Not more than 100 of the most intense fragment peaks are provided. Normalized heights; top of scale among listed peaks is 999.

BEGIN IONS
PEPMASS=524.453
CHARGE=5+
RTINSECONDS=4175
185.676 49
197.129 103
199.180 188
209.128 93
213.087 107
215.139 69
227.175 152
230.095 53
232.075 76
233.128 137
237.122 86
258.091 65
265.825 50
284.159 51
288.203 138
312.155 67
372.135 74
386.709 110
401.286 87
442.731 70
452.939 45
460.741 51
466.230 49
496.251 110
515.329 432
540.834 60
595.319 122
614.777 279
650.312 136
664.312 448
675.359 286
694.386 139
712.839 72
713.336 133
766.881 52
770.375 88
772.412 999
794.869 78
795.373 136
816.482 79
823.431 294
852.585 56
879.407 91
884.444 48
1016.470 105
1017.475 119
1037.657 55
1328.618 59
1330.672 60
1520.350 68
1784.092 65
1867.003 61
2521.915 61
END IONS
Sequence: LEHYHQAHPDVPYMQPC(cam)NLLR [almost certain, 99%]
Modifications: carbamidomethylation on C17 | Calculated monoisotopic mass: 2617.2318 Da | Share of listed intensity explained: 60% | Protein match: Peroxisomal bifunctional enzyme (ehhadh, A0A8C4NT06) | Location: 675-695 | Measured neutral mass: 2617.229 Da | Stretches of unproven order: L1-A7, P9-D10, Y13-Q15, L20-R21
Annotated peaks: y2 (288.203); y3 (401.286); y4 (515.329); y5 (675.359); y6 (772.412); y6++ (386.709); b7 (879.407); b8 (1016.470); b10++ (614.777); b11++ (664.312); b12++ (712.839); a2 (215.139); int(VP) (197.129); int(LL-CO) (199.180); int(PD) (213.087); int(LL) (227.175); int(PC(cam)-CO) (230.095); int(PC(cam)) (258.091); int(PDV) (312.155); int(PC(cam)N) (372.135); b8 isotope (1017.475)

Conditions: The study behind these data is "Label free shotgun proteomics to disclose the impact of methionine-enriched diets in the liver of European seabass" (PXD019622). The sample derives from Dicentrarchus labrax. Conditions of this sample: material: liver; time: 85 days of feeding. Digestion was done with trypsin. The measurements were made on Q Exactive.